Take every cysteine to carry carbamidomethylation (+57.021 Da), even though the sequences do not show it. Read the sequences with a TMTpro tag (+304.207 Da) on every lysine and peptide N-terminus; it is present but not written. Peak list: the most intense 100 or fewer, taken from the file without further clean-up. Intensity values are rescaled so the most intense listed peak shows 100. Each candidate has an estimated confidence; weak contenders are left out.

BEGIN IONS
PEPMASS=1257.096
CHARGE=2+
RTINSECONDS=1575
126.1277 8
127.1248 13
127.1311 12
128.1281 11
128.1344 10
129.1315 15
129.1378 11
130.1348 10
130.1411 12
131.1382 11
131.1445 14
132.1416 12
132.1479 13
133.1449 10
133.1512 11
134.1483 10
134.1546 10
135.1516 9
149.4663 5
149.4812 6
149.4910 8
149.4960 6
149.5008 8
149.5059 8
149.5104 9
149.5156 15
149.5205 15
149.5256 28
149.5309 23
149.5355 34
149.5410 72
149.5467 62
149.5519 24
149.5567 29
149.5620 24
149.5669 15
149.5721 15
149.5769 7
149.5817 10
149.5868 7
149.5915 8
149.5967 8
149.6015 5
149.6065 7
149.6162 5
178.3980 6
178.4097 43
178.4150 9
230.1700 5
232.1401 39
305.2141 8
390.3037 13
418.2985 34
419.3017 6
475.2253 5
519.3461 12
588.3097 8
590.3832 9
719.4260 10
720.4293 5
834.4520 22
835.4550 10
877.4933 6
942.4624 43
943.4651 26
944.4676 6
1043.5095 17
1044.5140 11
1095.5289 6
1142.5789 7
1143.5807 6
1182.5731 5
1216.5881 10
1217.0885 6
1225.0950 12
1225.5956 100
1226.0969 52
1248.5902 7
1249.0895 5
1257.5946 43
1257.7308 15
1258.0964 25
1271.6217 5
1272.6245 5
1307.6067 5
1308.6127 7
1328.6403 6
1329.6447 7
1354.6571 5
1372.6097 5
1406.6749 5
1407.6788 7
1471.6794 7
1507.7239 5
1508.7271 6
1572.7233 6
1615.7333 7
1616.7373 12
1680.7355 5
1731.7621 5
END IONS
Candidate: ITAEDCTM[Oxidation]EVTPGAEIQDGR (prob. 0.99)
Backbone bonds with an ion: 13 of 19; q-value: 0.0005
Fragment annotation: {"232.1401": "y2", "475.2253": "y4", "588.3097": "y5", "942.4624": "y9", "1043.5095": "y10", "1142.5789": "y11", "1271.6217": "y12", "418.2985": "b1", "519.3461": "b2", "590.3832": "b3", "719.4260": "b4", "834.4520": "b5", "1095.5289": "b7", "1354.6571": "y13-CH4SO", "1615.7333": "y15-CH4SO", "1307.6067": "b9-CH4SO", "1406.6749": "b10-CH4SO", "1507.7239": "b11-CH4SO", "390.3037": "a1", "1225.0950": "parent-CH4SO^2+", "1248.5902": "parent-NH3^2+", "305.2141": "cleaved tag", "126.1277": "reporter", "127.1248": "reporter", "127.1311": "reporter", "128.1281": "reporter", "128.1344": "reporter", "129.1315": "reporter", "129.1378": "reporter", "130.1348": "reporter", "130.1411": "reporter", "131.1382": "reporter", "131.1445": "reporter", "132.1416": "reporter", "132.1479": "reporter", "133.1449": "reporter", "133.1512": "reporter", "134.1483": "reporter", "134.1546": "reporter", "135.1516": "reporter", "419.3017": "b1 iso1", "720.4293": "b4 iso1", "835.4550": "b5 iso1", "943.4651": "y9 iso1", "944.4676": "y9 iso2", "1044.5140": "y10 iso1", "1143.5807": "y11 iso1", "1249.0895": "parent-NH3^2+ iso1", "1272.6245": "y12 iso1", "1308.6127": "b9-CH4SO iso1", "1407.6788": "b10-CH4SO iso1", "1508.7271": "b11-CH4SO iso1", "1616.7373": "y15-CH4SO iso1"}

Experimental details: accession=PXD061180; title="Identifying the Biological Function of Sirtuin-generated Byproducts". The sample is from Homo sapiens. Experimental condition: strain: HCT116; material: cell lysate; extract: soluble fraction after 48-58 °C heat gradient; multiplexed treatments: water control, O-acetyl-ADP-ribose, ADP-ribose, nicotinamide, NAD, AMP (1 mM each). Peptides were generated by digestion with trypsin. MS/MS on Orbitrap Fusion Lumos, fragmentation by HCD.